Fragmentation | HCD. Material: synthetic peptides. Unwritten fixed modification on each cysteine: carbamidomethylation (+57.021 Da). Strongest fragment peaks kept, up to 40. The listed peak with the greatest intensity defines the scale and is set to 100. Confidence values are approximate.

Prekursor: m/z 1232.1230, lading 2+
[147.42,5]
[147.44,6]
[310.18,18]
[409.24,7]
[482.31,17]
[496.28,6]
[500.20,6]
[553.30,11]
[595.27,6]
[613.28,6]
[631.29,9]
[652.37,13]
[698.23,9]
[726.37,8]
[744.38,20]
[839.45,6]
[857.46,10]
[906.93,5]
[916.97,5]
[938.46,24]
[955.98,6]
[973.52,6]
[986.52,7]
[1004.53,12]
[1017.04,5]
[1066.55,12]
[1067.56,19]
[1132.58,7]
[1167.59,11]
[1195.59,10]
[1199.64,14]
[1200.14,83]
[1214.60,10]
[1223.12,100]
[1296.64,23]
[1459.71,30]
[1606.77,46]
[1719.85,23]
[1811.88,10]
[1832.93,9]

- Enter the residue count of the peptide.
  Number of residues: 22.

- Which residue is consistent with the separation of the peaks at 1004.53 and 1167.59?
  A residue mass of 163.06, that of tyrosine (Y), matches the observed gap of 163.06.

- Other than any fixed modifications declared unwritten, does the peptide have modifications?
  No modifications to list.

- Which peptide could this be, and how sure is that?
    EAETSLLLFYTEKGNDVGSVYK (99%)

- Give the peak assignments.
  310.18 y2; 409.24 y3; 496.28 y4; 553.30 y5; 652.37 y6; 938.46 y9; 1066.55 y10; 1195.59 y11; 1296.64 y12; 1459.71 y13; 1606.77 y14; 1719.85 y15; 1832.93 y16; 916.97 y16²⁺; 973.52 y17²⁺; 1017.04 y18²⁺; 1067.56 y19²⁺; 631.29 b6; 744.38 b7; 857.46 b8; 1004.53 b9; 1167.59 b10; 1811.88 b16; 955.98 b17²⁺; 500.20 b5-H2O; 613.28 b6-H2O; 726.37 b7-H2O; 839.45 b8-H2O; 986.52 b9-H2O; 1223.12 p-H2O²⁺

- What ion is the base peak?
  For m/z 1223.12, the assignment is p-H2O²⁺: the whole peptide after loss of water.